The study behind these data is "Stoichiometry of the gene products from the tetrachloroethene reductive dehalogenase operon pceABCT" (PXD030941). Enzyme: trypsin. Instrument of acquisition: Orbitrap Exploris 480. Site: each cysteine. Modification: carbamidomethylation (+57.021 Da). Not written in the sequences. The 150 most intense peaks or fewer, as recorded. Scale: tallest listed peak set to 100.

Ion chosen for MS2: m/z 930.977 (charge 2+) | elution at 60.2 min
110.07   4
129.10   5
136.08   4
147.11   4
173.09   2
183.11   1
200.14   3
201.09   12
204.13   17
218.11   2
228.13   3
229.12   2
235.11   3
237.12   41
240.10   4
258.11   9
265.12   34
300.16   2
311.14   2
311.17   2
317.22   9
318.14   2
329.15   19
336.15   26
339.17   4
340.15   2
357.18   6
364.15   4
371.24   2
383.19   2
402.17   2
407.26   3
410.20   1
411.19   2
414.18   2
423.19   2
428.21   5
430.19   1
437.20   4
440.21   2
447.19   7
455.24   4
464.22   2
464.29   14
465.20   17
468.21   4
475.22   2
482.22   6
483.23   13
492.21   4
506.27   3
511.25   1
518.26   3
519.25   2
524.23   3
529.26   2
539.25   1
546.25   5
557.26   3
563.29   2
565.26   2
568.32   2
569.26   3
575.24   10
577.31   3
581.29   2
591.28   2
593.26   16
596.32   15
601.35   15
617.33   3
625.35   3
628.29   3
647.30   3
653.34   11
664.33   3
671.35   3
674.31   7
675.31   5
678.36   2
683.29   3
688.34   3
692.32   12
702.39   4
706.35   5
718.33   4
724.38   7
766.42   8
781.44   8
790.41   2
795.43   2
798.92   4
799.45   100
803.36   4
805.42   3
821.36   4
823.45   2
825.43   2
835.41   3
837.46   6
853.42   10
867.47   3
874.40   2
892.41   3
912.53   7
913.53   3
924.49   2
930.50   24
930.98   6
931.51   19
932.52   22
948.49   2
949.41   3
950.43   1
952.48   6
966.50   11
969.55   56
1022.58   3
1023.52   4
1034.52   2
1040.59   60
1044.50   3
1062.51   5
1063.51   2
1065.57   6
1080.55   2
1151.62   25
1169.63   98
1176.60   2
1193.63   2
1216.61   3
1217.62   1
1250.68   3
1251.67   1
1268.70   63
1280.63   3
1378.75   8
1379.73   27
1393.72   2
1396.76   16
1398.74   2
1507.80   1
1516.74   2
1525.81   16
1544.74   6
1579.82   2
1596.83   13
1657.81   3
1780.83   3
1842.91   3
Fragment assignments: 147.11: y1 +K, 204.13: y2 +G, 317.22: y3 +I, 464.29: y4 +F, 601.35: y5 +H, 702.39: y6 +T, 799.45: y7 +P, 912.53: y8 +L, 969.55: y9 +G, 1040.59: y10 +A, 1169.63: y11 +E, 1268.70: y12 +V, 1396.76: y13 +Q, 1525.81: y14 +E, 1596.83: y15 +A, 798.92: y15^2+, 265.12: b2 +TY, 336.15: b3 +A, 465.20: b4 +E, 593.26: b5 +Q, 692.32: b6 +V, 821.36: b7 +E, 892.41: b8 +A, 1062.51: b10 +GL, 1544.74: b14, 1657.81: b15 +I, 129.10: y1-H2O, 781.44: y7-H2O, 1022.58: y10-H2O, 1151.62: y11-H2O, 1250.68: y12-H2O, 1378.75: y13-H2O, 1379.73: y13-NH3, 1507.80: y14-H2O, 1579.82: y15-NH3, 790.41: y15-NH3^2+, 318.14: b3-H2O, 447.19: b4-H2O, 575.24: b5-H2O, 674.31: b6-H2O, 803.36: b7-H2O, 874.40: b8-H2O, 1044.50: b10-H2O, 237.12: a2, 437.20: a4, 565.26: a5, 664.33: a6, 1034.52: a10, 1516.74: a14, 930.98: precursor^2+, 173.09: internal-AE-CO, 200.14: internal-QV-CO, 201.09: internal-AE, 228.13: internal-QV, 229.12: internal-VE, 235.11: internal-YA, 240.10: internal-EQ-H2O, 258.11: internal-EQ, 300.16: internal-VEA, 311.14: internal-AEQ-H2O, 329.15: internal-AEQ, 339.17: internal-EQV-H2O, 357.18: internal-EQV, 364.15: internal-YAE, 428.21: internal-AEQV, 455.24: internal-HFIG, 483.23: internal-PTHF, 492.21: internal-YAEQ, 596.32: internal-PTHFI, 653.34: internal-PTHFIG, 110.07: Imm-H, 136.08: Imm-Y, 1063.51: b10 M+1
Possible sequences:
* TYAEQVEAGLPTHFIGK (firm)
Chemical formula: C85H129N21O26
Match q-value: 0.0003
Neutral mass: 1859.939 Da
Order not fixed by the main ion series: T1-Y2